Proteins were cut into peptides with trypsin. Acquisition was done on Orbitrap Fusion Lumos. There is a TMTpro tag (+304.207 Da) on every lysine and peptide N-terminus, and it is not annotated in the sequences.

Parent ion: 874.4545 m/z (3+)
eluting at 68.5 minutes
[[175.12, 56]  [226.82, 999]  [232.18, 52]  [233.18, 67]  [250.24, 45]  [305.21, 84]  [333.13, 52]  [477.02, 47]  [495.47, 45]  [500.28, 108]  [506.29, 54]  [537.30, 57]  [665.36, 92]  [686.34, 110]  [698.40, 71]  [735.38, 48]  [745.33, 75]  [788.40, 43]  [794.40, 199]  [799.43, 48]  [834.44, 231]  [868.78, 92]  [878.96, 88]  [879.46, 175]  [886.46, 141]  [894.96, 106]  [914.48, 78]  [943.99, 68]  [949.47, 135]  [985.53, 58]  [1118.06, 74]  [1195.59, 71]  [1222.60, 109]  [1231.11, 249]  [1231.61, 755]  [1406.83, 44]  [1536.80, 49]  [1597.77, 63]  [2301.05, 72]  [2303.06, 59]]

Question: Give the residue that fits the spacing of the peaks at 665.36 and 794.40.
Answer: The interval measures 129.04 and matches glutamate (E), residue mass 129.04.

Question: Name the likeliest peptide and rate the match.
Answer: TMQEAPKYDDVFAEVNR
Assignment confidence: 99%

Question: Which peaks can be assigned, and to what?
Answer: y1 175.12, intact tag 305.21, b2 537.30, b3 665.36, y6 735.38, b4 794.40, y7 834.44, parent-NH3+++ 868.78, y12++ 878.96, y12++ iso1 879.46, y13++ 914.48, b11++ 943.99, y8 949.47